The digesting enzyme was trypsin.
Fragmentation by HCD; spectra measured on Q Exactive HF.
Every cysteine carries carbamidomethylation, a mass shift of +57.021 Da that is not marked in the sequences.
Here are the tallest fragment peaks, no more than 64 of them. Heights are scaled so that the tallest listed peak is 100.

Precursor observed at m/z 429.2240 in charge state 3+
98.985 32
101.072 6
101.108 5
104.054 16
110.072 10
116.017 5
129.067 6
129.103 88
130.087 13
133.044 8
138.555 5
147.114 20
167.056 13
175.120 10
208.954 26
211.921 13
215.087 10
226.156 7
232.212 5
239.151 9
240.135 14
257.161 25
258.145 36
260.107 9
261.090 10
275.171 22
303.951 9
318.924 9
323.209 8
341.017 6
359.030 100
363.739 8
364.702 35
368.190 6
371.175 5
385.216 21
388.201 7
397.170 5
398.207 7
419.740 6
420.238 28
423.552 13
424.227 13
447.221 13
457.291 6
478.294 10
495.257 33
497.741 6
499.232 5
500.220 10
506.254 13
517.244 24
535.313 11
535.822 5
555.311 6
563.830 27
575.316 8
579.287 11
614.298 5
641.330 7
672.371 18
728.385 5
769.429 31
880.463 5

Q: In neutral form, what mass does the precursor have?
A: Taking the proton mass 1.00728 off the m/z and then multiplying by 3 gives 1284.650 Da.

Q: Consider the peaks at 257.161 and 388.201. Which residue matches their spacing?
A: The gap amounts to 131.040; the matching residue is methionine (M) at residue mass 131.040.

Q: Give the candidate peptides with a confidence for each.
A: KGAMEPPKGN[Deamidated]QK
Conf.: very high

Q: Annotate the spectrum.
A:
m/z 147.114: y1
m/z 275.171: y2
m/z 447.221: y4
m/z 575.316: y5
m/z 672.371: y6
m/z 769.429: y7
m/z 385.216: y7²⁺
m/z 579.287: y11²⁺
m/z 257.161: b3
m/z 388.201: b4
m/z 517.244: b5
m/z 614.298: b6
m/z 506.254: b10²⁺
m/z 129.103: y1-H2O
m/z 130.087: y1-NH3
m/z 258.145: y2-NH3
m/z 880.463: y8-H2O
m/z 239.151: b3-H2O
m/z 240.135: b3-NH3
m/z 371.175: b4-NH3
m/z 499.232: b5-H2O
m/z 500.220: b5-NH3
m/z 497.741: b10-NH3²⁺
m/z 101.108: a1
m/z 423.552: precursor-NH3³⁺
m/z 260.107: int. GAM
m/z 323.209: int. PPK
m/z 398.207: int. PKGN[Deamidated]
m/z 495.257: int. PPKGN[Deamidated]
m/z 101.072: immonium Q
m/z 104.054: immonium M

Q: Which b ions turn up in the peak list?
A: b3, b4, b5, b6 and b10.

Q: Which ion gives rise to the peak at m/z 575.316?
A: The ion observed at m/z 575.316 is y5. It represents the last 5 residues (KGNQK), charge 1+.